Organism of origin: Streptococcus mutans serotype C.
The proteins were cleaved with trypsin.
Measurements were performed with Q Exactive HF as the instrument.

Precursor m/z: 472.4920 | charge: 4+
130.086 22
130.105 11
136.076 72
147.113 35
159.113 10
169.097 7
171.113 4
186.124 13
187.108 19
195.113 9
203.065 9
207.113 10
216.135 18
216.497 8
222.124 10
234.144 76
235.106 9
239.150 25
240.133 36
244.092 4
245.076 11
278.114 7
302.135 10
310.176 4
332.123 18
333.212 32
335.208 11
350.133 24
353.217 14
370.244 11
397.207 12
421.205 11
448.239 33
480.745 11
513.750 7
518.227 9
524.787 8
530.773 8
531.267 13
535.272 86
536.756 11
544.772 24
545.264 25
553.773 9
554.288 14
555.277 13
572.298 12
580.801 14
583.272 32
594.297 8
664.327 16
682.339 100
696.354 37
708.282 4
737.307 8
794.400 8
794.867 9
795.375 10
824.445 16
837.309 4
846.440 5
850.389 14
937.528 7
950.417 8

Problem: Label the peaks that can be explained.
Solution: 130.09 y1-NH3, 136.08 Y immonium, 147.11 y1, 171.11 b2, 310.18 y2, 397.21 y3, 524.79 y9-H2O 2+, 583.27 y5, 664.33 y11-NH3 2+, 696.35 y6, 794.87 y13 2+, 795.38 y13 2+ isotope, 824.45 y7, 937.53 y8, 950.42 b8

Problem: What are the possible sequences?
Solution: IGKEDYDELKIGESYK - almost certain
Likely co-fragmented peptide: QKLSDKYNEVFSDVSK (4+, m/z 472.49): 234.14 y2, 333.21 y3, 370.24 b3, 448.24 y4, 535.27 y5, 682.34 y6